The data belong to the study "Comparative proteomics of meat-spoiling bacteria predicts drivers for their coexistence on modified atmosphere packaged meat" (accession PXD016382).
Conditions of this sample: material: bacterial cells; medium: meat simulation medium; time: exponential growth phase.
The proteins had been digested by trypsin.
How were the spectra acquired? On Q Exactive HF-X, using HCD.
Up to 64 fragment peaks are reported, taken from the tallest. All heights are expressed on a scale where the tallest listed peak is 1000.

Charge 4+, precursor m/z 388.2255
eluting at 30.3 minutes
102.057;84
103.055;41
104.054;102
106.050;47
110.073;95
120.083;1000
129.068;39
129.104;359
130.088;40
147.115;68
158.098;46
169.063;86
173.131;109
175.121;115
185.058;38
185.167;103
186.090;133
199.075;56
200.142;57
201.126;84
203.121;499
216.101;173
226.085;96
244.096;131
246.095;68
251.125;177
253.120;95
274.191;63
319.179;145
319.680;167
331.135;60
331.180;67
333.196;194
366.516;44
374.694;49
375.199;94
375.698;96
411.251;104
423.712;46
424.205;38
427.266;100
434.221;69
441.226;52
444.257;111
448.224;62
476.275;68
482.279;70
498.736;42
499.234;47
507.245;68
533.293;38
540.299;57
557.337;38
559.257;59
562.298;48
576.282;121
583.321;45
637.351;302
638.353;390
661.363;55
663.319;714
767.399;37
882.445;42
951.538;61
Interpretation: IKDPENPAKLPAEK
Match confidence: tentative, 60%
Observed mass: 1548.873 Da
Marked peaks:
130.09 y1-NH3
147.12 y1
427.27 y8 2+
540.30 y5-NH3
557.34 y5